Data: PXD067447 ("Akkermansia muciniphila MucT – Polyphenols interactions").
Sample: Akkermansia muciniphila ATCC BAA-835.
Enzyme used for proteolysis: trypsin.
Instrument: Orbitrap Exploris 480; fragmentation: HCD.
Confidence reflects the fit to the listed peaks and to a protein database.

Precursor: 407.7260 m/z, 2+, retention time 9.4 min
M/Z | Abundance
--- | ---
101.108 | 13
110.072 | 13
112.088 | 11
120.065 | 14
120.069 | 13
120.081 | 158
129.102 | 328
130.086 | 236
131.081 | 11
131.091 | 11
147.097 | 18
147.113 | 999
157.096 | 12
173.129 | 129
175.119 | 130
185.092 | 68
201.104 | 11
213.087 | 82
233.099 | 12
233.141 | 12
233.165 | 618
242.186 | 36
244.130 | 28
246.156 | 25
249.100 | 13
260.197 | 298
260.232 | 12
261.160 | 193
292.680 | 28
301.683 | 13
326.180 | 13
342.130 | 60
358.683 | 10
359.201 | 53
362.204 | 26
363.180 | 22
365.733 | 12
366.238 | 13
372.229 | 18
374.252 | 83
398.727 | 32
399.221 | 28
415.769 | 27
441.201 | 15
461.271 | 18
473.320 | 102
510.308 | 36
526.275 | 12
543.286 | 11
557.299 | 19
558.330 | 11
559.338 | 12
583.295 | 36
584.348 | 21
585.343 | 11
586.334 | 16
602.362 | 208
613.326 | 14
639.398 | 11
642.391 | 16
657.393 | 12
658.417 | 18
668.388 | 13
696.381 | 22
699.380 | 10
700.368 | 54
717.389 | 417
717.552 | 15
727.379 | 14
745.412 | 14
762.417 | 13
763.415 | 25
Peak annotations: y6 = 717.389, y5 = 602.362, y1 = 175.119, y4 = 473.320, y3 = 374.252, b2 = 213.087, a2 = 185.092, b3 = 342.130, y6-NH3 = 700.368, y6(2+) = 359.201, y5-H2O(2+) = 292.680, y2 = 246.156, y5-H2O = 584.348, b4 = 441.201, y5(2+) = 301.683, Imm-K = 101.108, Imm-R-NH3 = 112.088, y6-H2O = 699.380
Proposed sequence: PDEVKAR - 99%
Calculated monoisotopic mass: 813.4345 Da | Precursor error: +3.7 ppm | Share of listed intensity explained: 27% | Bond coverage: 6 of 6 | From protein: Uncharacterized protein (Amuc_1426, B2UKX5) | Species: Akkermansia muciniphila | Measured neutral mass: 813.437 Da